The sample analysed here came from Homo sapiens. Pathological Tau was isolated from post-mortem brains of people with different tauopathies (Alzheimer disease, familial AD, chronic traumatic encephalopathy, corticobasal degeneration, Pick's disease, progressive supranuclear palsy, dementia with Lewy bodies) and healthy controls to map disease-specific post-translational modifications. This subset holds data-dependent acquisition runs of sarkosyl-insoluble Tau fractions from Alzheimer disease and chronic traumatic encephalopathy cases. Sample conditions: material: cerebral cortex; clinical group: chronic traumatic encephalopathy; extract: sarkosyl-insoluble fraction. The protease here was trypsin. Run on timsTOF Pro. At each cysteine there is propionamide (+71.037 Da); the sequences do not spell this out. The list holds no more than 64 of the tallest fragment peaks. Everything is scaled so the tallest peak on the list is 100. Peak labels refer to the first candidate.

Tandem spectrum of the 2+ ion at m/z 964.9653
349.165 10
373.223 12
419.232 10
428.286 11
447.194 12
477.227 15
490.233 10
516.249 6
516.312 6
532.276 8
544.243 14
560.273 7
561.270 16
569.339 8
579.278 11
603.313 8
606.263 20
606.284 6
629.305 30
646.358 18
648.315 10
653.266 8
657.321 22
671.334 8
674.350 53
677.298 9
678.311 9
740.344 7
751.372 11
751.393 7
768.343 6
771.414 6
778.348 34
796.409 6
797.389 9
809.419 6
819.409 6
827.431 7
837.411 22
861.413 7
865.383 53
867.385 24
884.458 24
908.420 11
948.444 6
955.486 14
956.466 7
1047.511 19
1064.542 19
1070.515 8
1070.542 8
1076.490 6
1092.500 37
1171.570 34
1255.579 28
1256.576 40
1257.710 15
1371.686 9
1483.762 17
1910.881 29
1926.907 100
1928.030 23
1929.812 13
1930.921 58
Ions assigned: 349.165 y2 +CR; 477.227 y3 +Q; 606.263 y4 +E; 677.298 y5 +A; 778.348 y6 +T; 865.383 y7 +S; 1092.500 y9 +QV; 1255.579 y10 +Y; 908.420 y15++; 561.270 b5; 674.350 b6 +I; 837.411 b7 +Y; 1064.542 b9 +QV; 544.243 b5-NH3; 657.321 b6-NH3; 819.409 b7-H2O; 948.444 b8-NH3; 1047.511 b9-NH3; 646.358 a6; 809.419 a7; 956.466 precursor-NH3++; 490.233 DFNI internal; 1256.576 y10 isotope
Best hit: LADFNIYQVSTAEQCR (confidence 0.99)
Precursor error: +3.2 ppm; Bonds covered: 10 of 15; From protein: Bridge-like lipid transfer protein family member 3B (BLTP3B, A0JNW5); Taxon: Homo sapiens; Order not fixed by the main ion series: A2-N5, Q8-V9, C15-R16